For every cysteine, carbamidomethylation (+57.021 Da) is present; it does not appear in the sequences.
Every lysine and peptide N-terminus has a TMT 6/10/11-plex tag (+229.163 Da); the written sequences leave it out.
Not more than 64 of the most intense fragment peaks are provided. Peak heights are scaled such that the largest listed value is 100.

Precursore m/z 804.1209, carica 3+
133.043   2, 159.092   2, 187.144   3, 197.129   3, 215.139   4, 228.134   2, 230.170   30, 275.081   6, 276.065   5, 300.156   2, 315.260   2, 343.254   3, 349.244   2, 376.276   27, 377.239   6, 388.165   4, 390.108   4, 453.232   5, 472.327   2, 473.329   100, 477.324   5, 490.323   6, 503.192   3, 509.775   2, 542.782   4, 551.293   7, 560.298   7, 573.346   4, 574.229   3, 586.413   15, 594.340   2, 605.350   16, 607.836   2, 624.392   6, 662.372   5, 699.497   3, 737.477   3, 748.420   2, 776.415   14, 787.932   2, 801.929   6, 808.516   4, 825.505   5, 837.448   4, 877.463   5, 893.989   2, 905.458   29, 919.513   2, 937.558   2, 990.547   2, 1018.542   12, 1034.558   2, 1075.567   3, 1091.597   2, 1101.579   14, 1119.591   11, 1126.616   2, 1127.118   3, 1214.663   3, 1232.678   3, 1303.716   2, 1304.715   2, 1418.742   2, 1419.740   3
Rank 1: ITELRPFNSWEALFTK
Confidence in the match: very strong
PTMs: only the fixed ones | Elemental formula: C108[13C]8H178N24[15N]2O29 | Theoretical neutral mass: 2409.3462 Da | Bonds covered: 8 of 15 | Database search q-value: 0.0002 | From protein: SWI/SNF-related matrix-associated actin-dependent regulator of chromatin subfamily A containing DEAD/H box 1 (SMARCAD1, Q9H4L7) | Position in protein: 415-430 | Stretches of unproven order: T2-E3, L4-W10
What each peak is:
ion	m/z
y1	376.28
y2	477.32
y3	624.39
y4	737.48
y5	808.52
y6	937.56
y13++	919.51
y15++	1034.56
b1	343.25
b3	573.35
b11++	801.93
b12++	837.45
b13++	893.99
b5-NH3	825.51
a1	315.26
int NSW	388.17
imm. W	159.09
cleaved tag	230.17

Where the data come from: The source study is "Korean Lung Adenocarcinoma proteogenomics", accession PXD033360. Sampled organism(s): Homo sapiens. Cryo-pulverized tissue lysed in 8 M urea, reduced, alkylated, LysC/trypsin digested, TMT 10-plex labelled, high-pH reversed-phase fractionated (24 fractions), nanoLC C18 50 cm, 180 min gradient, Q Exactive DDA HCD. Conditions of this sample: material: lung tissue; clinical group: never-smoker lung adenocarcinoma without EGFR or ALK alteration; extract: tryptic peptides, high-pH reversed-phase fraction, global proteome; fraction: 1. Cleavage enzyme: trypsin. Instrument = Q Exactive; fragmentation = HCD.